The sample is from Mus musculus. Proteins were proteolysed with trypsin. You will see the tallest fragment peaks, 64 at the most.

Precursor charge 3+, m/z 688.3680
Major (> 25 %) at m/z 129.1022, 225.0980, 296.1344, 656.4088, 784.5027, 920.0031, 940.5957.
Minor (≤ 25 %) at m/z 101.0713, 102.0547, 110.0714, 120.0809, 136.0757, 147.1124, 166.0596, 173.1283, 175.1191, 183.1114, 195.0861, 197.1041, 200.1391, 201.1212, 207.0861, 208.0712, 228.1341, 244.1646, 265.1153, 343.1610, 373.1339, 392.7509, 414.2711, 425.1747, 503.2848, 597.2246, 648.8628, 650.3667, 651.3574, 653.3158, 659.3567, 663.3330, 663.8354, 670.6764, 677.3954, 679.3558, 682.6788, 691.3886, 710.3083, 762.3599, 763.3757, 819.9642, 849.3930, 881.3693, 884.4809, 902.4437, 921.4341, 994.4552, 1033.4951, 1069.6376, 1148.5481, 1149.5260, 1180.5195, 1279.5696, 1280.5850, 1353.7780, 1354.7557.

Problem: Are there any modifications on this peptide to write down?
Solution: Modified: yes (carbamidomethylation on D5).

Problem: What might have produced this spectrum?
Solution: SHAED[Carbamidomethyl]LGNLEGVKPAVLTR (0.85) or other (0.15)

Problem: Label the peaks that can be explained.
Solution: y1 (175.1191); y6 (656.4088); y7 (784.5027); y7++ (392.7509); y9 (940.5957); y10 (1069.6376); y13 (1353.7780); y13++ (677.3954); y15++ (819.9642); y16++ (884.4809); y17++ (920.0031); y18+++ (659.3567); b2 (225.0980); b3 (296.1344); b4 (425.1747); b5 (597.2246); b6 (710.3083); b8 (881.3693); b9 (994.4552); b11 (1180.5195); b12 (1279.5696); b2-H2O (207.0861); a2 (197.1041); p-NH3+++ (682.6788); internal NL-CO (200.1391); internal NL (228.1341); internal D[Carbamidomethyl]LG (343.1610); internal AED[Carbamidomethyl] (373.1339); immonium E (102.0547); immonium H (110.0714)